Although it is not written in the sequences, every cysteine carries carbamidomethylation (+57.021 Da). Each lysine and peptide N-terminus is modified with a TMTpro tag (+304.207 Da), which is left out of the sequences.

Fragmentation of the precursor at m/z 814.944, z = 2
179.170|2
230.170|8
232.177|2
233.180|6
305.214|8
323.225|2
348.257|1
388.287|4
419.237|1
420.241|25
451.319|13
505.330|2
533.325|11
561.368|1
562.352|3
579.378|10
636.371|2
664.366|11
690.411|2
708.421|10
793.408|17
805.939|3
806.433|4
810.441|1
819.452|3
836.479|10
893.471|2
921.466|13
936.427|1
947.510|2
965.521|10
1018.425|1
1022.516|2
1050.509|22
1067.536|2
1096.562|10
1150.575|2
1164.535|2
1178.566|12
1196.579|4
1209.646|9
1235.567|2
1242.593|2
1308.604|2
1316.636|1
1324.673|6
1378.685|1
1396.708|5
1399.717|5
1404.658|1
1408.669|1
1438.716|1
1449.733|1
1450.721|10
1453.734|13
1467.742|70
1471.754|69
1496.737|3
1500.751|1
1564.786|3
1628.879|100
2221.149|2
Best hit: DIMEQEQK 99%
Formula: C57[13C]14H119N13[15N]4O23S; Calculated mass: 1627.8737 Da; Share of listed intensity explained: 57%; Bonds covered: 7 of 7; Taxon: Rattus norvegicus
Ions assigned:
mz,ion
1628.88,prec
420.24,b1
1050.51,b6
793.41,b4
451.32,y1
921.47,b5
1178.57,b7
664.37,b3
533.33,b2
836.48,y4
1096.56,y6
965.52,y5
579.38,y2
708.42,y3
1209.65,y7
305.21,intact tag
806.43,prec-NH3++
819.45,y4-NH3
562.35,y2-NH3
805.94,prec-H2O++
505.33,a2
1022.52,a6
893.47,a5
1150.58,a7
636.37,a3
947.51,y5-H2O
690.41,y3-H2O
561.37,y2-H2O

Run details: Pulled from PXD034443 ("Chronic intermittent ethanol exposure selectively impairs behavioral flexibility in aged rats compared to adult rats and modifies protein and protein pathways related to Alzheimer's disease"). The specimen is from Rattus norvegicus. The protein sample was treated with trypsin for digestion. Spectrometer: Q Exactive HF.